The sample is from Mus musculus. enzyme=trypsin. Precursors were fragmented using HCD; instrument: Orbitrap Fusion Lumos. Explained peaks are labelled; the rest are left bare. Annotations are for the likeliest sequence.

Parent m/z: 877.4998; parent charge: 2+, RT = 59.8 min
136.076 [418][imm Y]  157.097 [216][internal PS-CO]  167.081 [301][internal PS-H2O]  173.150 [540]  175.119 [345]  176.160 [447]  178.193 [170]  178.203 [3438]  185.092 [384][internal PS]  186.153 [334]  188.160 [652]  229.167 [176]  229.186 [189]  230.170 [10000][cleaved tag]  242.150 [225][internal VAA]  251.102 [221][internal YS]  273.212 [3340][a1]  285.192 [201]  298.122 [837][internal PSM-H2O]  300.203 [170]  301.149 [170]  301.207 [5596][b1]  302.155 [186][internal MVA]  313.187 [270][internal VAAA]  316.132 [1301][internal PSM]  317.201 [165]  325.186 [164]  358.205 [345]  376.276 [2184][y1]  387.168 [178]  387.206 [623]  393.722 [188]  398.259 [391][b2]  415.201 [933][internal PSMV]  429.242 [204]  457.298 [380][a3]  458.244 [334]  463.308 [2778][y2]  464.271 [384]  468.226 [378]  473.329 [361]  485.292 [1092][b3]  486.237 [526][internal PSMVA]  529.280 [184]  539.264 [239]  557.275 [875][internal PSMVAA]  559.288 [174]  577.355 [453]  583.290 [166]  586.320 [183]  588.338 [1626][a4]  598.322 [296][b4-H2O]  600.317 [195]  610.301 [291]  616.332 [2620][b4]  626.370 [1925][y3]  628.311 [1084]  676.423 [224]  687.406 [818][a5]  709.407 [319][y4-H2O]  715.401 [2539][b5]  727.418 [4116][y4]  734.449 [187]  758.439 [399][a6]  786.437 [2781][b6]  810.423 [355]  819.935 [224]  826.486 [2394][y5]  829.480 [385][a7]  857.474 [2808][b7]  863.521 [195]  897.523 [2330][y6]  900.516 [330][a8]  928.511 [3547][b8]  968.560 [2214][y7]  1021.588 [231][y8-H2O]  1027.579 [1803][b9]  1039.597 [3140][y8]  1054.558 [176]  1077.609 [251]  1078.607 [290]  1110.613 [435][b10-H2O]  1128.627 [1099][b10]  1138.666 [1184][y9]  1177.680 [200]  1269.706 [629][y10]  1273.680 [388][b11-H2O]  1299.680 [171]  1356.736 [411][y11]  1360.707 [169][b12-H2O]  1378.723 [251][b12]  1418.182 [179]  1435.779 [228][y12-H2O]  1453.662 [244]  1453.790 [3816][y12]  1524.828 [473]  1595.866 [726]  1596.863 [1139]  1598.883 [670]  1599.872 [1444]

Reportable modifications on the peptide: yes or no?
Yes. To report: a TMT 6/10/11-plex tag on the N-terminus and a TMT 6/10/11-plex tag on K13.

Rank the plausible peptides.
(+229.16)-APSMVAAAVTYSK(+229.16), 99%

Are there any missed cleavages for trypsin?
Zero missed sites.

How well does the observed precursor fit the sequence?
Expected m/z 877.4998; deviation 0.0 ppm.

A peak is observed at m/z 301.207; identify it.
m/z 301.207 is b1: the first residue (A), charge 1+.

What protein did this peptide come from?
ATP synthase F(0) complex subunit g, mitochondrial (Atp5mg, Q9CPQ8), residues 12 to 24.